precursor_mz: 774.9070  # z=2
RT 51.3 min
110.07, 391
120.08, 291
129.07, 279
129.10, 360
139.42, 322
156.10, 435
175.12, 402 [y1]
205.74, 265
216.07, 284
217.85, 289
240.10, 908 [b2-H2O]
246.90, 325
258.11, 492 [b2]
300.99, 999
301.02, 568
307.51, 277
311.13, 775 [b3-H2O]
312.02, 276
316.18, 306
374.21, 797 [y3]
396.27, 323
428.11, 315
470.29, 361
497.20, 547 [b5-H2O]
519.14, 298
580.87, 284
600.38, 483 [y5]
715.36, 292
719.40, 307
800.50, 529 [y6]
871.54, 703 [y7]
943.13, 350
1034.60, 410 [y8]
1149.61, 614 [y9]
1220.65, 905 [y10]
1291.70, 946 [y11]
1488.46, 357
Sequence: EQAADYAK[Lactyl]LLAQR
Conf.: fairly high, 90%
Not ruled out: n/a
PTMs: lactylation on K8
Theoretical neutral mass: 1547.7944 Da
Mass error: +3.3 ppm
Intensity explained: 50%
Bonds covered: 9 of 12
Order not shown by the fragments: E1-Q2, A11-Q12

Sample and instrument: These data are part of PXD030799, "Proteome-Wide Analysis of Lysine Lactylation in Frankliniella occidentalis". The sample comes from Frankliniella sp. BIOUG14947-G11. Sample conditions: material: whole insect; extract: anti-lactyllysine immunoaffinity enrichment. Protein digestion was performed with trypsin. Run on Q Exactive HF, fragmented with HCD.